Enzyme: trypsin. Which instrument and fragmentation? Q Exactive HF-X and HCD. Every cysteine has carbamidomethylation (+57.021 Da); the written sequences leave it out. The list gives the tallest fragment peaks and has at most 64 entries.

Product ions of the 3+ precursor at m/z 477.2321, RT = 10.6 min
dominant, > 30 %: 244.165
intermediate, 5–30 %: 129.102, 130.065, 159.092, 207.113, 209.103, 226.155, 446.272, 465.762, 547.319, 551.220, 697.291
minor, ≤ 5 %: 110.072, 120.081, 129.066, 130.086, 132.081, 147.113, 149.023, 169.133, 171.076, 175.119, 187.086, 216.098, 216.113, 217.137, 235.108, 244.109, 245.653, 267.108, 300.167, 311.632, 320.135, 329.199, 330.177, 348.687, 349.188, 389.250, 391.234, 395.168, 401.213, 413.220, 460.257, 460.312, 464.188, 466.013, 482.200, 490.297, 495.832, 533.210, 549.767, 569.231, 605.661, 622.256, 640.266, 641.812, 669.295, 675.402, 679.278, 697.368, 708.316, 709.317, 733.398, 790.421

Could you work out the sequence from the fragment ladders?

For precursor m/z 477.2321 and charge 3+: neutral mass 1428.674 Da.

With water plus a proton (19.018) as the starting point, the y ladder from the C-terminus reads:
y1 147.113: +128.095 = K
y? 389.250: +242.137 = a mass that would fit E + L/I, or K + N
y? 446.272: +57.022 = G
y? 547.319: +101.047 = T
y? 733.398: +186.079 = W
y? 790.421: +57.023 = G
Final y -> MH+: 639.26 = residues left unassigned

b ions read from the N-terminal end; the starting point is a proton (1.007):
b2 209.103: +208.096 = a mass that would fit A + H
b? 395.168: +186.065 = a mass that would fit W, or A + D, or E + G
b? 482.200: +87.032 = S
b? 569.231: +87.031 = S
b? 640.266: +71.035 = A
b? 697.291: +57.025 = G

These steps get as far as [208.096][186.065]SSAGWTG[242.137]K, leaving the gaps open.

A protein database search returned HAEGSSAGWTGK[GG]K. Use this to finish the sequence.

Gap 208.096 -> HA (208.096)
Gap 186.065 -> EG (186.064)
Gap 242.137 -> K[GG] (242.138)
Calculated mass 1428.675 Da; observed 1428.674 Da.

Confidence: almost certain, 99%
Peak assignments: 110.072 (imm. H), 129.102 (y1-H2O), 130.086 (y1-NH3), 147.113 (y1), 159.092 (imm. W), 209.103 (b2), 216.098 (internal-SAG), 311.632 (b7-H2O(2+)), 320.135 (b3-H2O), 389.250 (y2), 395.168 (b4), 401.213 (internal-TGK[GG]), 446.272 (y3), 464.188 (b5-H2O), 482.200 (b5), 547.319 (y4), 551.220 (b6-H2O), 569.231 (b6), 622.256 (b7-H2O), 640.266 (b7), 669.295 (a8), 679.278 (b8-H2O), 697.291 (b8), 733.398 (y5), 790.421 (y6)